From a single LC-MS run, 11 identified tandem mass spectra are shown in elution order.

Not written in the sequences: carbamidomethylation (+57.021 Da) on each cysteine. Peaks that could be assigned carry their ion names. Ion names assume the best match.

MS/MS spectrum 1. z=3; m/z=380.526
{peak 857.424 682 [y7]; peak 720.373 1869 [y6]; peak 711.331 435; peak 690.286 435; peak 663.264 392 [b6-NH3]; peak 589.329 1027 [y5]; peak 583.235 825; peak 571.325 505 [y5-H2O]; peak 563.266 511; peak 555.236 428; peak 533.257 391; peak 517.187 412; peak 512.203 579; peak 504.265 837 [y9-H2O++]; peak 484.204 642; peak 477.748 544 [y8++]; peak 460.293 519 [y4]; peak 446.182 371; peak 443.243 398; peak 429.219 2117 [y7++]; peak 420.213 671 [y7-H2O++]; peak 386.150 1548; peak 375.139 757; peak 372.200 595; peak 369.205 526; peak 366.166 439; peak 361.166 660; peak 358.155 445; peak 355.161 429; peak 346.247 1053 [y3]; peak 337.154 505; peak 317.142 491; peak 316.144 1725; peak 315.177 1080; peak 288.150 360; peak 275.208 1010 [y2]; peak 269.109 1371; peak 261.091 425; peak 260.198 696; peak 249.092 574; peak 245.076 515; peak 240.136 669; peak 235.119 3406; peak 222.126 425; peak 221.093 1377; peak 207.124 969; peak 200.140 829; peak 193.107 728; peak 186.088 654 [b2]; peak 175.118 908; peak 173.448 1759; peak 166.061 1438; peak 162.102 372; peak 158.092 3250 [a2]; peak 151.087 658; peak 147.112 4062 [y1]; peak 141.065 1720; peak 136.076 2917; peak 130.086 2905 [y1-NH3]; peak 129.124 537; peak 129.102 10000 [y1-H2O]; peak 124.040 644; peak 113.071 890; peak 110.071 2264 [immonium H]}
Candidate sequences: {"NAPHMENAKK": "99%"}
Molecular formula: C47H78N16O15S | From protein: ABC transporter, solute-binding protein (HMPREF0397_0709, D5RBX4)

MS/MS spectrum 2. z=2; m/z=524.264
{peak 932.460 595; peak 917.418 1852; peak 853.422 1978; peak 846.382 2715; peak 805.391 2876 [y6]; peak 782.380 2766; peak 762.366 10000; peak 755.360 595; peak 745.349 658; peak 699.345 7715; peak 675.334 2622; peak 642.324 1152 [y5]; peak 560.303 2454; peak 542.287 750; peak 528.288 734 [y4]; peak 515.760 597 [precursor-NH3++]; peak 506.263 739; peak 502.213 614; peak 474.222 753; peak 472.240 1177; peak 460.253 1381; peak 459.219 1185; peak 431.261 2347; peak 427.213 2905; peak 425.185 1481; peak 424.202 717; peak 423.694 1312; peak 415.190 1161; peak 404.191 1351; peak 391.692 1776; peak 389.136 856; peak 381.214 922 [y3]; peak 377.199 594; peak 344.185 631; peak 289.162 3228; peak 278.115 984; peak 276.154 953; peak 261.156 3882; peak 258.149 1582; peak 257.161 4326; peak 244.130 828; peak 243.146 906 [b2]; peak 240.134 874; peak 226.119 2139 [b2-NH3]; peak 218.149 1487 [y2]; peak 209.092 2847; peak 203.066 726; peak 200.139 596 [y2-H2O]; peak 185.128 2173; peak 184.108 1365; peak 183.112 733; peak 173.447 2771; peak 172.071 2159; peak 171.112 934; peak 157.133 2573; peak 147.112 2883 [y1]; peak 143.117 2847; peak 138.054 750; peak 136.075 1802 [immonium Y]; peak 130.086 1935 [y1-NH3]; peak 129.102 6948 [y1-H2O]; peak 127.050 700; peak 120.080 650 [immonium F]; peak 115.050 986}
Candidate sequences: {"NKYNFYAK": "90%"}
Molecular formula: C50H70N12O13 | From protein: Rubredoxin (rbr, D5RD91)
Further peaks fit a co-eluting peptide: GGGLSDEGLNK, 2+, precursor 523.76. Ions: 115.050 [b2] | 172.071 [b3] | 261.156 [y2] | 431.261 [y4] | 560.303 [y5] | 675.334 [y6] | 762.366 [y7]

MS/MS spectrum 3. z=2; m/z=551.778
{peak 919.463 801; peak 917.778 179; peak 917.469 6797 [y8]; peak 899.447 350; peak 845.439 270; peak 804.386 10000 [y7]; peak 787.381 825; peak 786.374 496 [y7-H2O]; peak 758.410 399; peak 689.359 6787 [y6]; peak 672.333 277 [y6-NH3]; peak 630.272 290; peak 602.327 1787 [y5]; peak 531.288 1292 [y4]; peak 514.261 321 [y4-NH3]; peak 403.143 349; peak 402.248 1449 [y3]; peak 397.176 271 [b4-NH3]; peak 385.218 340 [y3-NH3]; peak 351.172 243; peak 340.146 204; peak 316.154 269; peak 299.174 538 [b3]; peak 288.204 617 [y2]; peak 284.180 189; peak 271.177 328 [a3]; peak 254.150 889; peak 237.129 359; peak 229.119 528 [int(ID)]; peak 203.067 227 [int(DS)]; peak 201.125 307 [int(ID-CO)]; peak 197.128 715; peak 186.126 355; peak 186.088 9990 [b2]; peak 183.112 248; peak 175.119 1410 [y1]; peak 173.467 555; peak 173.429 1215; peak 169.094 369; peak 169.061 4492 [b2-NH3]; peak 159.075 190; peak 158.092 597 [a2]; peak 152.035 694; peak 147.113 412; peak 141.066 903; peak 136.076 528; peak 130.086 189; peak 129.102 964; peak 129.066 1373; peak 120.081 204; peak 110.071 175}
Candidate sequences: {"GQIDSAENLR": "99%"}
Molecular formula: C44H75N15O18 | From protein: Histidine ammonia-lyase (hutH, D5RDB9)

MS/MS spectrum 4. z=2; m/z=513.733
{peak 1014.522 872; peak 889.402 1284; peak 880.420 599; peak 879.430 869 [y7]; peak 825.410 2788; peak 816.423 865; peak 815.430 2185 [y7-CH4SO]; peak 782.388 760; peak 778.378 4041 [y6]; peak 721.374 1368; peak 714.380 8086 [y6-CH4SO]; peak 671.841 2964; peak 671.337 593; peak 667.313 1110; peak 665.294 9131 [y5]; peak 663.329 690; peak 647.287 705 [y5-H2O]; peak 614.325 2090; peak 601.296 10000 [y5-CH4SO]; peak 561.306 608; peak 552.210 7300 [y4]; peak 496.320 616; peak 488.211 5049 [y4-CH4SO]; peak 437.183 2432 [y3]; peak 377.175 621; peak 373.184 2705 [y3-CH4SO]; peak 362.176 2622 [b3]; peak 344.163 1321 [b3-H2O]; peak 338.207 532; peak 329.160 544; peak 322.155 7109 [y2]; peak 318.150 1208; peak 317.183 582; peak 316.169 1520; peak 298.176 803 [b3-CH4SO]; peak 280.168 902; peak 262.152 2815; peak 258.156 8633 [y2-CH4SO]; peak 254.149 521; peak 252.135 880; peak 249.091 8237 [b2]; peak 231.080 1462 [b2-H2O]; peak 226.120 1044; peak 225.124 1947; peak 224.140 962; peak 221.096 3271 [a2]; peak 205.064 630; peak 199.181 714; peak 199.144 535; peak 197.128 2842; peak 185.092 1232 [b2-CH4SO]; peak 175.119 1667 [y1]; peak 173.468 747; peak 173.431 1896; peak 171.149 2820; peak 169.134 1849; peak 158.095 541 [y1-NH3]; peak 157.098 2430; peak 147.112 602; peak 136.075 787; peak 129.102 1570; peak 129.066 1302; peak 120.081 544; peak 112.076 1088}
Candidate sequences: {"M[+15.9949]TLLDDM[+15.9949]R": "99%"}
Molecular formula: C40H71N11O16S2 | From protein: ABC transporter, solute-binding protein (potD, D5RAM6)

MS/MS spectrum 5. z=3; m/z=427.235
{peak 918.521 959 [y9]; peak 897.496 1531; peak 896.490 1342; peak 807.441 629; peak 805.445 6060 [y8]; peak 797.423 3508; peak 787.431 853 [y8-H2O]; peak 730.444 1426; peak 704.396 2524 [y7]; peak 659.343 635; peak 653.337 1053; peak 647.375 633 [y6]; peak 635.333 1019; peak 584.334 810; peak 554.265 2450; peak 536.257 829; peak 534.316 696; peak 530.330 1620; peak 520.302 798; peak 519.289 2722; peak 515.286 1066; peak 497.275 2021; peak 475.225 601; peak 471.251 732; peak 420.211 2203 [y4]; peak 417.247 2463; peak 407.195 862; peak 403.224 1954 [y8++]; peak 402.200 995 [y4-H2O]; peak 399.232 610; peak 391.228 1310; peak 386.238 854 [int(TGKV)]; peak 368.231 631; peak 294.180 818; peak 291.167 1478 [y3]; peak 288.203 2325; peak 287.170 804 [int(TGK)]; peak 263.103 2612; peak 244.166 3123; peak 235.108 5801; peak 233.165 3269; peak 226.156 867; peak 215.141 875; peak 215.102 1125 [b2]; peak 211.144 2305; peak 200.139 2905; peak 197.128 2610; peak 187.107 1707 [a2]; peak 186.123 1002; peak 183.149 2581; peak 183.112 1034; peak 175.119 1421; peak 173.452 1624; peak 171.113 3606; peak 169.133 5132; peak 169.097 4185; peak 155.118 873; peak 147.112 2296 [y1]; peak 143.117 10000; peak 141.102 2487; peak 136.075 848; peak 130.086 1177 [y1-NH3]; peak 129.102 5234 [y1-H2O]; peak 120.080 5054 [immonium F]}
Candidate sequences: {"VDFITGKVEGSK": "99%"}
Molecular formula: C57H94N14O19 | From protein: ABC transporter, ATP-binding protein (HMPREF0397_0119, D5RA84)

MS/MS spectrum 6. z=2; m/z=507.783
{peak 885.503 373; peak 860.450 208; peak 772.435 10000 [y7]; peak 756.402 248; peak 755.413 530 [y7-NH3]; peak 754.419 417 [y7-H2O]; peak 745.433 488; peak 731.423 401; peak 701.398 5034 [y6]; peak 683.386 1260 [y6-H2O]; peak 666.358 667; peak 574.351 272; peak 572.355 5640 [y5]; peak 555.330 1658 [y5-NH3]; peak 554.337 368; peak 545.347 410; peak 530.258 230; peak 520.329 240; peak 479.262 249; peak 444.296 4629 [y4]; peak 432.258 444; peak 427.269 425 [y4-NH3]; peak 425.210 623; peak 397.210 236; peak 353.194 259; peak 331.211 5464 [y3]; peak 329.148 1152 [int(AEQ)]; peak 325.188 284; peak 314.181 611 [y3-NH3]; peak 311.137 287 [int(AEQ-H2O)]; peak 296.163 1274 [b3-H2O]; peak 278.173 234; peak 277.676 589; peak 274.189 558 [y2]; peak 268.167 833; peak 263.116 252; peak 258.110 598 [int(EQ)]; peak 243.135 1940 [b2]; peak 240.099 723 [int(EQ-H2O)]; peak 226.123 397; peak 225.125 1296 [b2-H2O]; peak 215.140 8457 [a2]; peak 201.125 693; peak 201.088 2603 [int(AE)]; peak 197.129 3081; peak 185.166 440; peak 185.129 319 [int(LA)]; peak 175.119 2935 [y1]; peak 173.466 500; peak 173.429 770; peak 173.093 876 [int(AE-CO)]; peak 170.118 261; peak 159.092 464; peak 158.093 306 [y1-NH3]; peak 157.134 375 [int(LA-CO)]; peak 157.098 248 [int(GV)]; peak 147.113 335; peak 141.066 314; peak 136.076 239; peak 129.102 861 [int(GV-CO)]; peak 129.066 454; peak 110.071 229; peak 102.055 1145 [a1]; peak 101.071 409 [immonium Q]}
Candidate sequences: {"ELAEQLGVR": "99%"}
Molecular formula: C43H75N13O15 | From protein: tRNA-specific 2-thiouridylase MnmA 1 (mnmA1, Q8R5X3)

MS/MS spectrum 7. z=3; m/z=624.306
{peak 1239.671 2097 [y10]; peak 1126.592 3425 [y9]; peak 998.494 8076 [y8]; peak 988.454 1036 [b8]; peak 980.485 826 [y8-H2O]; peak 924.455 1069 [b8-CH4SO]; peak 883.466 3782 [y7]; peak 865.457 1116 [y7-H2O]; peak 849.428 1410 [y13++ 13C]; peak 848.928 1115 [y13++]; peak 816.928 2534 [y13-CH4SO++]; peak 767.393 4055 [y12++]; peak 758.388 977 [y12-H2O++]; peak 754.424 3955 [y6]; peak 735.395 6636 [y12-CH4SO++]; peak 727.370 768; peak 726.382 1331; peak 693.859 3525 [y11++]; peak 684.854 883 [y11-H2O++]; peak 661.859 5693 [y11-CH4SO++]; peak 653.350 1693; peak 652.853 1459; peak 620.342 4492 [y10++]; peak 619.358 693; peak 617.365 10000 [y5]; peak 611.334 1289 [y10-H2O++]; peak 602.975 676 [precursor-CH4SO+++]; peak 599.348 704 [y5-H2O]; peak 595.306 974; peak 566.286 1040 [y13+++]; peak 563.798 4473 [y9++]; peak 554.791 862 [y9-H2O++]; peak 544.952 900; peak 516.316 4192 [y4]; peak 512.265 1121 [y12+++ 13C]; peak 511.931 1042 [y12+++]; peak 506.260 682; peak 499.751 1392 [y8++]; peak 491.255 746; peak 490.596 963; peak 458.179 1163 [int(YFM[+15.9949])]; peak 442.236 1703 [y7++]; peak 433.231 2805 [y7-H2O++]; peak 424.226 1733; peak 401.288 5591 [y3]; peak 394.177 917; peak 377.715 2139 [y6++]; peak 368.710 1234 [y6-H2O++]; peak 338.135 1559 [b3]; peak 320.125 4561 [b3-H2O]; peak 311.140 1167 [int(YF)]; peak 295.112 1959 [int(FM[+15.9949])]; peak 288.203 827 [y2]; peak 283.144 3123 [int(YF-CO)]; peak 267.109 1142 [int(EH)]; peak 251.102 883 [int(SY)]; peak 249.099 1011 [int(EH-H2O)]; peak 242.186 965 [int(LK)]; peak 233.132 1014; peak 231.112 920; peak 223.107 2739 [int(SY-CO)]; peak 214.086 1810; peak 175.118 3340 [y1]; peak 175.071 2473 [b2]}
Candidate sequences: {"SSYFM[+15.9949]LKDEHTDLLR": "99%"}
Molecular formula: C82H127N21O27S | From protein: 2-hydroxyglutaryl-CoA dehydratase D-component (hgdB, D5RC19)

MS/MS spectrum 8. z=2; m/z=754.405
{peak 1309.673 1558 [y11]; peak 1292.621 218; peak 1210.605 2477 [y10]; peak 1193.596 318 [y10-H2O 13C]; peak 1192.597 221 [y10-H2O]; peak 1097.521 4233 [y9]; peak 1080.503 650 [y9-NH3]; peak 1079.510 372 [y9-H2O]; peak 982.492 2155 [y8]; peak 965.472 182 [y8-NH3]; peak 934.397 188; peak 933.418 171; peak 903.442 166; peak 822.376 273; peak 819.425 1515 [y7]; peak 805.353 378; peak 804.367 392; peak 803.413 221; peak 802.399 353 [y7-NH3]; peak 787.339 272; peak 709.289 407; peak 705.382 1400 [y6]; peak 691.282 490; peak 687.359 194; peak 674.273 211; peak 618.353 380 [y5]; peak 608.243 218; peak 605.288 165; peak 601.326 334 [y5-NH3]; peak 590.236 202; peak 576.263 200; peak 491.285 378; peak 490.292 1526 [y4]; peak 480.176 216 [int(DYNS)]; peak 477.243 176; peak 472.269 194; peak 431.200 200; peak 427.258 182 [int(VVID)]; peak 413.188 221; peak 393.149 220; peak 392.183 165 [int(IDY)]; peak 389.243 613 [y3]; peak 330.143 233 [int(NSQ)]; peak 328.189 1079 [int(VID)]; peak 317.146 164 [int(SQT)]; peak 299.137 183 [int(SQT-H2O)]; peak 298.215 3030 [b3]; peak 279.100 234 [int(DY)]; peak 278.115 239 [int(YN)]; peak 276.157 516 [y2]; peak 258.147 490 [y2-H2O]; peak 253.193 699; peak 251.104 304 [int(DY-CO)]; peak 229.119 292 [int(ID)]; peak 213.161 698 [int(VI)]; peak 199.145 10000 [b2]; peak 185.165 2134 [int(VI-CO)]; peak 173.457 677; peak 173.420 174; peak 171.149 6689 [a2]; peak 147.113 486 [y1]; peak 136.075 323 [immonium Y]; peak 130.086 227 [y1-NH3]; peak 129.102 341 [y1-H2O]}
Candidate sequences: {"VVVIDYNSQTLEK": "99%"}
Molecular formula: C67H110N16O23 | From protein: Periplasmic binding protein (HMPREF0397_1258, D5RDH3)

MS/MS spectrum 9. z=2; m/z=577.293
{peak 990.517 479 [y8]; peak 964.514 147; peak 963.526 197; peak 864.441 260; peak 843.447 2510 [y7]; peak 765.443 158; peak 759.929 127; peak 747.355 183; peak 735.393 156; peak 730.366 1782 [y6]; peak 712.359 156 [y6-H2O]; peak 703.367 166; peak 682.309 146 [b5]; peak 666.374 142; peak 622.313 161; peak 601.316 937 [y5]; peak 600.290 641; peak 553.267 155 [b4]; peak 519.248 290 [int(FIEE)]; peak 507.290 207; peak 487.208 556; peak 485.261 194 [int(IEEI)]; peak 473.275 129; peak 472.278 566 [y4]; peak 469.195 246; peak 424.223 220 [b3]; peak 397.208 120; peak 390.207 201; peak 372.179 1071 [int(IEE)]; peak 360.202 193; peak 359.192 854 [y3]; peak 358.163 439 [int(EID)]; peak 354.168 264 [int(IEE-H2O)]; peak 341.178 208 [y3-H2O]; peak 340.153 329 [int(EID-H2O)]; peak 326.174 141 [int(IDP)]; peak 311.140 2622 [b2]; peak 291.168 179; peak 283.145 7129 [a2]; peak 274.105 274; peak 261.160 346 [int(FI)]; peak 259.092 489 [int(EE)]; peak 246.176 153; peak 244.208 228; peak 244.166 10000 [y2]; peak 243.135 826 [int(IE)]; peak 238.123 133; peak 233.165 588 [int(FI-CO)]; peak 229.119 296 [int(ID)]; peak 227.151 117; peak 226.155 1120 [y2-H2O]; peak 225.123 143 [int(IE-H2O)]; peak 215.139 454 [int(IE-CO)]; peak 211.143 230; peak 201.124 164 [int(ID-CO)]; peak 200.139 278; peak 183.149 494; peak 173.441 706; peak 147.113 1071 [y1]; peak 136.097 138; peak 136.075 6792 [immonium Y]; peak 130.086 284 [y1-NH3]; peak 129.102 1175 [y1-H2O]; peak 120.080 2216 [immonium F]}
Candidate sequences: {"YFIEEIDPK": "99%"}
Molecular formula: C55H80N10O17 | From protein: ROK family protein (xylR, D5RDU4)

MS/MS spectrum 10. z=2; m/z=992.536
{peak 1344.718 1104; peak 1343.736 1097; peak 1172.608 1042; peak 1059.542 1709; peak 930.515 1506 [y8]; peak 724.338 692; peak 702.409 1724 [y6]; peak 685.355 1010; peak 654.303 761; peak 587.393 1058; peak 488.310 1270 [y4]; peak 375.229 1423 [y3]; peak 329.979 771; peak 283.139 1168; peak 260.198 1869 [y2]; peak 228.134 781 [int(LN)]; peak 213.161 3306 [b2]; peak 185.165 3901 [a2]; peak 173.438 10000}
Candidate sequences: {"VILNNSGNLEEVDVLDLK": "90%"}
Molecular formula: C86H146N22O31 | From protein: Thiamine biosynthesis protein (HMPREF0397_0208, D5RAH3)

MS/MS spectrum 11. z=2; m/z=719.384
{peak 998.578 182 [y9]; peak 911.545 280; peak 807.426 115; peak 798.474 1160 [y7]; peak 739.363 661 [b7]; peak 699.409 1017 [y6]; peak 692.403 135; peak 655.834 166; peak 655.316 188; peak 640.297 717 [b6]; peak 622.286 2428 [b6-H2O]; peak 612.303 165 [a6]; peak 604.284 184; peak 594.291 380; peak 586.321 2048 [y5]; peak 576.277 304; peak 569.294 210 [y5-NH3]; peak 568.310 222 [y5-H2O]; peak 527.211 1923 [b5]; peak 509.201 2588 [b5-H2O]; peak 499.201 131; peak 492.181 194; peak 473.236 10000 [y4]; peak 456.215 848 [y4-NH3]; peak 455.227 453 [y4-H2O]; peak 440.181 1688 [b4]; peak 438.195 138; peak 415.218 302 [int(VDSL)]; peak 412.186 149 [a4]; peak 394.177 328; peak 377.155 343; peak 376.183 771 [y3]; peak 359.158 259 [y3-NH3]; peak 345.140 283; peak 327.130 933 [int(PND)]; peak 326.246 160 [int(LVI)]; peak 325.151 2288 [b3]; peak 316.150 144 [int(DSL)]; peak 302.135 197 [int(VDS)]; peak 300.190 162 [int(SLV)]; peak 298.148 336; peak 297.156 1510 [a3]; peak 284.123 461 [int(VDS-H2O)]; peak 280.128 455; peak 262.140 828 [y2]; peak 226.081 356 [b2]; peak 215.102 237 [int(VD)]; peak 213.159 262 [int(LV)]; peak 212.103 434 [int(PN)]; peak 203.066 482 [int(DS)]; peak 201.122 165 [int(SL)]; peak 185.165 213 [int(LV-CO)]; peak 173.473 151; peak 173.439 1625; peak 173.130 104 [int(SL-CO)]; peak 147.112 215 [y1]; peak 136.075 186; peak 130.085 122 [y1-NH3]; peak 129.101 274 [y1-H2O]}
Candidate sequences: {"[-17.0265]-QNVDSLVIIPNDK": "99%"}
Molecular formula: C63H104N16O22 | From protein: Cell division protein FtsZ (ftsZ, D5RBA6)

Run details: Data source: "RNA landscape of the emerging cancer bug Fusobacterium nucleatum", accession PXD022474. The sample was prepared from Fusobacterium nucleatum subsp. nucleatum ATCC 23726. Sample conditions: strain: ATCC 23726. Proteolytic enzyme: trypsin. Spectra from Orbitrap Fusion, fragmentation method HCD.